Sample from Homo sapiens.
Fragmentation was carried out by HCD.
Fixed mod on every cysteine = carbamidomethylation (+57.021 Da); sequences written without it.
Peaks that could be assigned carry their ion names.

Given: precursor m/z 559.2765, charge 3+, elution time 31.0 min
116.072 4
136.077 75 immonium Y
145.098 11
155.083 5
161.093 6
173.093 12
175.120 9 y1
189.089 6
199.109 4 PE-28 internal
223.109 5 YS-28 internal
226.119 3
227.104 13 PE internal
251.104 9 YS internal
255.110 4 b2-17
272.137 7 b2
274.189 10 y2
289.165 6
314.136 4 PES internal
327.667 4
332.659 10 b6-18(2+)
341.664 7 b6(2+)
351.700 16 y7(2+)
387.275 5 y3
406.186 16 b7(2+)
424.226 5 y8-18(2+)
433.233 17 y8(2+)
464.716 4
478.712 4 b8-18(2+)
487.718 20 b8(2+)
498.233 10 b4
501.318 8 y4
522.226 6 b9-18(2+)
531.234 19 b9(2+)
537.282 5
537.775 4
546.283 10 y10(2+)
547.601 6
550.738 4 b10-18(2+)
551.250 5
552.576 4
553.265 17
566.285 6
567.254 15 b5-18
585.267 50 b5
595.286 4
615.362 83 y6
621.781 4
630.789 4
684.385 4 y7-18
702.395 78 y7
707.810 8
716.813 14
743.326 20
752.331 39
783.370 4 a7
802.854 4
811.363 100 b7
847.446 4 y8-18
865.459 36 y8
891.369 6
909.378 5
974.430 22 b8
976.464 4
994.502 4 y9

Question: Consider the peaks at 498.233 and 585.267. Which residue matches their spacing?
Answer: For a gap of 87.034, the match is serine (S), with residue mass 87.032.

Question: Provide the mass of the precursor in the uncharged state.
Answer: Applying (m/z − 1.00728) × 3 yields 1674.808 Da.

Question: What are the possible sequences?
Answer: DRPESPEYSGGNIVR (0.99)